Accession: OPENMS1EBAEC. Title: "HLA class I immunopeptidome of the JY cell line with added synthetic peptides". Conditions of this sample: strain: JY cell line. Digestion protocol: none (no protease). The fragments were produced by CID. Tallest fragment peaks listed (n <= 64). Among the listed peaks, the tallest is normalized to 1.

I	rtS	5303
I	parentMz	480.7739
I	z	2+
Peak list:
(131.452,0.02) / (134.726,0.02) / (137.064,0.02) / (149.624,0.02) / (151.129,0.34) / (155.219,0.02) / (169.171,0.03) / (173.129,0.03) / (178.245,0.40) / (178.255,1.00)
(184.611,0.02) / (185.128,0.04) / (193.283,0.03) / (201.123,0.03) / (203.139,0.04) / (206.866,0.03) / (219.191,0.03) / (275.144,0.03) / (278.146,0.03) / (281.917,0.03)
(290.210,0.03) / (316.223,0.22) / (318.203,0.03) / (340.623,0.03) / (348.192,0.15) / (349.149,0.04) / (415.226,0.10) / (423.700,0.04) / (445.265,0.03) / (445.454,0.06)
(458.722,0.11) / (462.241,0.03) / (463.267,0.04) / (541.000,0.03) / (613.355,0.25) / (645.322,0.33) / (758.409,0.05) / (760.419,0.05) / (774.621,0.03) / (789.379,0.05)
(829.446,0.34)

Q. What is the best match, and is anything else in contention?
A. SLFPAELAL
Estimated confidence: 99%
Runners-up: none in contention

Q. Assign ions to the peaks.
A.
- y2, 203.139
- y3, 316.223
- y4, 445.265
- y6, 613.355
- y7, 760.419
- b2, 201.123
- b3, 348.192
- b6, 645.322
- b7, 758.409
- b8, 829.446
- y2-H2O, 185.128
- a2, 173.129